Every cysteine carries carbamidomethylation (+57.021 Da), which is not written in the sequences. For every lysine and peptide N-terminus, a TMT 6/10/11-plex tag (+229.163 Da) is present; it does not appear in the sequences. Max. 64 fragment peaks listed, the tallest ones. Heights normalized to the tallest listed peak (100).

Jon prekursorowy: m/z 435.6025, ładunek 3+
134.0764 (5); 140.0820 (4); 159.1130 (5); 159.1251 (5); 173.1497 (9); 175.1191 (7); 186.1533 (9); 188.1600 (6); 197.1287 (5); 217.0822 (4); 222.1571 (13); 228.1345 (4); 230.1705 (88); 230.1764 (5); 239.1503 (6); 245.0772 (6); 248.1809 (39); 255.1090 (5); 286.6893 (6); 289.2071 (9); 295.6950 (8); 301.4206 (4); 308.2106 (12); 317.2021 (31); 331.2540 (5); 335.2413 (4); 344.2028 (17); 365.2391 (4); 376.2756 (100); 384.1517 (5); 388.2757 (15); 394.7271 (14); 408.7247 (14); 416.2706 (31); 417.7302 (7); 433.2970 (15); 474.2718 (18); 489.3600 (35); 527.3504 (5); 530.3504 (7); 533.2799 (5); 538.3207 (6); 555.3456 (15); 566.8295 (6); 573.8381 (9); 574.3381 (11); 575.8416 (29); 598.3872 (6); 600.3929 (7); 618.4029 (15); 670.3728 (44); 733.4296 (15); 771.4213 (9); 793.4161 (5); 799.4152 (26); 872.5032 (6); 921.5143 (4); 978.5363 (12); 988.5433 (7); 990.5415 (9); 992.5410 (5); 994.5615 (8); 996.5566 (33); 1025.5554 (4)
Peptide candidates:
1. SVRDEIK	99%
PTMs: only the fixed ones
Intensity explained: 54%
Bonds covered: 6 of 6
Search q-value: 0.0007
Protein: Enhancer of mRNA-decapping protein 4 (Edc4, Q3UJB9)
Protein's organism: Mus musculus
Residues the ladder does not order: none
Peak annotations: 376.2756 -> y1 +K, 489.3600 -> y2 +I, 618.4029 -> y3 +E, 733.4296 -> y4 +D, 317.2021 -> b1 +S, 416.2706 -> b2 +V, 286.6893 -> b3^2 +R, 344.2028 -> b4^2 +D, 408.7247 -> b5^2 +E, 600.3929 -> y3-H2O, 872.5032 -> y5-NH3, 555.3456 -> b3-NH3, 670.3728 -> b4-NH3, 799.4152 -> b5-NH3, 289.2071 -> a1, 388.2757 -> a2, 217.0822 -> internal DE-CO, 245.0772 -> internal DE, 230.1705 -> cleaved tag

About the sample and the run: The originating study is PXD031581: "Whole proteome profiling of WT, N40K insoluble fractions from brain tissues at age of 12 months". Sample source (organism): Mus musculus. Hippocampus extracted with RIPA; insoluble pellet in 8 M urea/2% SDS, in-gel digestion, TMT labeling, basic pH RP-HPLC into 80 fractions, 2.5 h C18 nanoLC gradient, Q Exactive HF data-dependent MS/MS. Sample details: run type: fraction series; material: hippocampus; time: 12 months of age; extract: RIPA-insoluble fraction (8 M urea, 2% SDS); tmt mix: wild type and N40K transgenic; fraction: 36. Digest: trypsin. Acquisition details: instrument Q Exactive HF, fragmentation HCD.